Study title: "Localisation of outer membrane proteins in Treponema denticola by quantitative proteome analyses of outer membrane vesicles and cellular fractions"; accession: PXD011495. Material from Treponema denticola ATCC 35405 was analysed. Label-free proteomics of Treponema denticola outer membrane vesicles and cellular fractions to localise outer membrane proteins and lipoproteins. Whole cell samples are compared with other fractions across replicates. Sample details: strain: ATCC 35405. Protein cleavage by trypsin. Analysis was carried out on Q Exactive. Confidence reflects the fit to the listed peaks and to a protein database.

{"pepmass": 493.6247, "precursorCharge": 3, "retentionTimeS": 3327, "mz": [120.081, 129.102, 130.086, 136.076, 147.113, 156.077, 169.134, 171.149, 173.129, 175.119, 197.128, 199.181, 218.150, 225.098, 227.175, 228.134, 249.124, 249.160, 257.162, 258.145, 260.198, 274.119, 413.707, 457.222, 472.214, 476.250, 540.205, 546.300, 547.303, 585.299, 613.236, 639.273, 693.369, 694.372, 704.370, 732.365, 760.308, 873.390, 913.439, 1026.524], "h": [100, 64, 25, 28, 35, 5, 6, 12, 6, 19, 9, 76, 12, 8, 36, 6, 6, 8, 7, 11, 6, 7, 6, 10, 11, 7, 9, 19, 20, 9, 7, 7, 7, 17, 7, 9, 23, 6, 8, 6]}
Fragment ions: y1-H2O+ (129.102), y1-NH3+ (130.086), y1+ (147.113), a2+ (199.181), b2+ (227.175), y2-H2O+ (257.162), y2-NH3+ (258.145), y7++ (413.707), y8++ (457.222), y8+ (913.439), y9+ (1026.524)
ID: ILIIISHDEAVQK
How sure: very likely
Mods: none; Explained intensity: 42%; Source protein: ABC transporter, ATP-binding/permease protein (TDE_1311, Q73N45); Position in protein: 506-518; Taxon: Treponema denticola; Order taken from the database: H7-Q12